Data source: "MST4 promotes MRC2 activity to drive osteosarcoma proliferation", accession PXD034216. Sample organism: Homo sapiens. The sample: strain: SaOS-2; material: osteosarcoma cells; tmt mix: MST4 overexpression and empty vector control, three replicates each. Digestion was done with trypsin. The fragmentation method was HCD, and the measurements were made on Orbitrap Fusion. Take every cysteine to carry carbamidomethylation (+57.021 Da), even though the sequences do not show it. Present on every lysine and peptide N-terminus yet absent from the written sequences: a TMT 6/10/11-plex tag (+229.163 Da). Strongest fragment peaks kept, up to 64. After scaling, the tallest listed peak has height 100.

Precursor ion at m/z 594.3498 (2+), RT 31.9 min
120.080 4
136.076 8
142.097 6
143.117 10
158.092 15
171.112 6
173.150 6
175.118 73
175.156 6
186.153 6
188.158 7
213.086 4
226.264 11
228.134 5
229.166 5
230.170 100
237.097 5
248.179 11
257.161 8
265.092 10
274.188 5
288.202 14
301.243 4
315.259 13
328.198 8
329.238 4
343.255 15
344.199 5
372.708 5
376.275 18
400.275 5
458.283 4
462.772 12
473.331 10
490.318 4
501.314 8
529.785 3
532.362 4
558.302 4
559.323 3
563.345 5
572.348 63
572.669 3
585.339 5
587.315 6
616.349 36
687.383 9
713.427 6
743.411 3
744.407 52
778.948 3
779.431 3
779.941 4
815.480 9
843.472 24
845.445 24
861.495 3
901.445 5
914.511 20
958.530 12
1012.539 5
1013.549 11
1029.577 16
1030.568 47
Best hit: LGTDAGVAVR, secure, 99%
Calculated mass: 1186.6873 Da
Error: -1.9 ppm
Share of listed intensity explained: 63%
Bond coverage: 9 of 9
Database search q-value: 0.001
From protein: Nondiscriminating glutamyl-tRNA synthetase EARS2, mitochondrial (EARS2, Q5JPH6)
Protein positions: 29-38
Taxon: Homo sapiens
Neutral mass: 1186.685 Da
Termini: one end was not made by the enzyme
Stretches of unproven order: none
Fragment matches:
- 175.118: y1+
- 274.188: y2+
- 572.348: y6+
- 845.445: y9+
- 343.255: b1+
- 400.275: b2+
- 501.314: b3+
- 616.349: b4+
- 687.383: b5+
- 744.407: b6+
- 843.472: b7+
- 914.511: b8+
- 158.092: y1-NH3+
- 257.161: y2-NH3+
- 328.198: y3-NH3+
- 315.259: a1+
- 473.331: a3+
- 815.480: a7+
- 585.339: p-H2O++
- 143.117: internal VA-CO
- 171.112: internal VA
- 228.134: internal AGV
- 230.170: tag ion